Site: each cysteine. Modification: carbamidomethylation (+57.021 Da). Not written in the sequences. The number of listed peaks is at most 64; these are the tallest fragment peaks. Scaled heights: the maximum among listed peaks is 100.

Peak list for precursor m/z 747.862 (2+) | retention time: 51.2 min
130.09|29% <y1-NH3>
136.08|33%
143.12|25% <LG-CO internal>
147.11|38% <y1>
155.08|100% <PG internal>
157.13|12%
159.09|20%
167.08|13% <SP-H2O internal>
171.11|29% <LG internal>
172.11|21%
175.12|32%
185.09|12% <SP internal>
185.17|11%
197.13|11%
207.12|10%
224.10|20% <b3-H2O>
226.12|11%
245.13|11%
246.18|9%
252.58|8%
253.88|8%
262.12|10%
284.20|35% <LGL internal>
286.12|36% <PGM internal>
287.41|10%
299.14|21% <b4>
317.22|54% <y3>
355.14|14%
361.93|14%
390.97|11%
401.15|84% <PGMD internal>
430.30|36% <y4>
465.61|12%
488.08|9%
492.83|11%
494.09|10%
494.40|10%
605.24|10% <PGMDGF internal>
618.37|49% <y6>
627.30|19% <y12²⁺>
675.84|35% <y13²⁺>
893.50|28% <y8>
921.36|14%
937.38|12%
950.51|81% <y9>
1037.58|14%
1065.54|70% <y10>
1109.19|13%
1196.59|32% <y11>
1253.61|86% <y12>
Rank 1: GSPGMDGFQGMLGLK (confidence 99%)
Chemical formula: C64H103N17O20S2
Bonds covered: 10 of 14
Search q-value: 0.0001
Observed mass: 1493.709 Da
Order not shown by the fragments: G1-S2, F8-Q9, G10-M11, G13-L14

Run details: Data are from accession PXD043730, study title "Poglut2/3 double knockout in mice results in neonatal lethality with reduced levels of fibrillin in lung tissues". Sample organism: Mus musculus. Digestion protease: trypsin. Instrument used: Q Exactive. Fragmentation used: HCD.